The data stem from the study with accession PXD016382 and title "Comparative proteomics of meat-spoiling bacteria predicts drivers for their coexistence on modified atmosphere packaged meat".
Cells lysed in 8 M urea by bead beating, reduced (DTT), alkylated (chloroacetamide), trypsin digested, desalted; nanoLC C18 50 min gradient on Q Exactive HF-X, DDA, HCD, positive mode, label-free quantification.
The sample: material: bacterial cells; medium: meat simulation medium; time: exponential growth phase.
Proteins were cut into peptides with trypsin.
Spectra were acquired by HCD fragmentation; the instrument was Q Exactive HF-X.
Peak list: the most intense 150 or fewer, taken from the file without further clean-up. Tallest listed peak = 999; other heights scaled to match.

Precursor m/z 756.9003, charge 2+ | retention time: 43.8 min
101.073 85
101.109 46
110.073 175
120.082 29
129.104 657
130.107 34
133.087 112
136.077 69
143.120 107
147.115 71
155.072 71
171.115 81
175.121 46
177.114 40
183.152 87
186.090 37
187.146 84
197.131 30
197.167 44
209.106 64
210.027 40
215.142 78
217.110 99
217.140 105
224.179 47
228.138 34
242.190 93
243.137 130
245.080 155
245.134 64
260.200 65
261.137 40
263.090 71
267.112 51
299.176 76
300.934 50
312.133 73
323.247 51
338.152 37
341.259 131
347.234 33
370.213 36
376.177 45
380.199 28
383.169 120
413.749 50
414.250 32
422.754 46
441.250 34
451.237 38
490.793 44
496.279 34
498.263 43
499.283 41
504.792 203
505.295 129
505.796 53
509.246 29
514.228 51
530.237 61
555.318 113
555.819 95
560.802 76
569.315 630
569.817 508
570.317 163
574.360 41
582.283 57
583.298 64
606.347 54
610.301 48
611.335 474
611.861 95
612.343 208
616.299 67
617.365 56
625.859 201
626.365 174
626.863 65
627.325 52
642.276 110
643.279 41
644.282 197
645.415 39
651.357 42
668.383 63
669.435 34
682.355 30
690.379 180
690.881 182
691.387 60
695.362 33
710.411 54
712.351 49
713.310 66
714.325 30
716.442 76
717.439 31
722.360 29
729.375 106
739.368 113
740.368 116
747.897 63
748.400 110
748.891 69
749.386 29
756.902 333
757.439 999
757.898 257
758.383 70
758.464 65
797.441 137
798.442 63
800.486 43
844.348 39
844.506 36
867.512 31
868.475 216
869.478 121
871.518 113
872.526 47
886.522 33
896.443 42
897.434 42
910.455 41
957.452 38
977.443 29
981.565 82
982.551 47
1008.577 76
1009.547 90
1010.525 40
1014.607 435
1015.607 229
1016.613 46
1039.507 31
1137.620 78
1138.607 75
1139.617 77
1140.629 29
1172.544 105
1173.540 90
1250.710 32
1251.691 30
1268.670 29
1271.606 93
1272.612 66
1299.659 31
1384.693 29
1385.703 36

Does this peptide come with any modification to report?
Modifications to report: none.

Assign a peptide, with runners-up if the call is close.
KLVSQLMAHEIED
Confidence in the match: high

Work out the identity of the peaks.
569.315: b10++; 569.817: b10++ isotope; 756.902: precursor++; 504.792: b9++; 625.859: b11++; 690.881: b12++ isotope; 690.379: b12++; 110.073: imm(H); 626.365: b11++ isotope; 570.317: b10++ 2nd isotope; 245.080: y2-H2O; 341.259: b3; 505.295: b9++ isotope; 871.518: b8; 642.276: y5; 748.400: precursor-H2O++ isotope; 1172.544: y10; 242.190: b2; 1271.606: y11; 1173.540: y10 isotope; 101.073: imm(Q); 1137.620: b10; 1008.577: b9; 560.802: b10-NH3++; 263.090: y2; 713.310: y6; 1272.612: y11 isotope; 626.863: b11++ 2nd isotope; 747.897: precursor-H2O++; 691.387: b12++ 2nd isotope; 505.796: b9++ 2nd isotope; 323.247: b3-H2O; 872.526: b8 isotope; 224.179: b2-H2O; 101.109: a1; 376.177: y3; 800.486: b7; 643.279: y5 isotope; 451.237: AHEI internal; 957.452: y8; 338.152: AHE internal; 1385.703: y12 isotope; 669.435: b6; 496.279: b9-NH3++; 1250.710: b11; 1384.693: y12; 380.199: HEI internal
Probable second peptide in the scan: MLEGTIASVPPQGGR (2+, m/z 756.90): 175.121: y1; 245.134: b2; 611.335: y6; 797.441: y8; 868.475: y9; 981.565: y10; 1268.670: y13